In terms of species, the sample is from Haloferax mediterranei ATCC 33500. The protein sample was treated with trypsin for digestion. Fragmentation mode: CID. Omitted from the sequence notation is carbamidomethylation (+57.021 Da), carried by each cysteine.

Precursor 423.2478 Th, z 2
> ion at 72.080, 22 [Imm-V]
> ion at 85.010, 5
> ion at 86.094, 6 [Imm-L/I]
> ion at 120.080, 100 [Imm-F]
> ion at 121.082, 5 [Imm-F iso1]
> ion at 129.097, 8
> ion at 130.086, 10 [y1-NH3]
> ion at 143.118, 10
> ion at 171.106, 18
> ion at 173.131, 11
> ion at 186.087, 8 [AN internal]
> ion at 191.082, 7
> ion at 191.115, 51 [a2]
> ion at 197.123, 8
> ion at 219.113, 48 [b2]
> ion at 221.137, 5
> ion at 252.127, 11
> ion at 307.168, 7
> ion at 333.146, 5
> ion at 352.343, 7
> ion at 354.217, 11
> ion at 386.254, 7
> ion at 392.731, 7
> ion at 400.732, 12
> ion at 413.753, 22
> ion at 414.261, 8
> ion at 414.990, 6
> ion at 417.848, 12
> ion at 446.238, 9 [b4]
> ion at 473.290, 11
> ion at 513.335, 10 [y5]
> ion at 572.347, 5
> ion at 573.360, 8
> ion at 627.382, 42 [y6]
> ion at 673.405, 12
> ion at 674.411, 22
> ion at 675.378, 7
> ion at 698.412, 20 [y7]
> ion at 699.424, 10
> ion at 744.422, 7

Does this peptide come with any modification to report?
No, none to report.

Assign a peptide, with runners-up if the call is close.
FANIVGPK 95%

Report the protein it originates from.
NAD-dependent epimerase/dehydratase family protein (galE, I3R3T7), residues 171 to 178.

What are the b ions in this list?
b2 and b4.

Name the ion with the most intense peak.
It is Imm-F at m/z 120.080: the immonium ion of phenylalanine.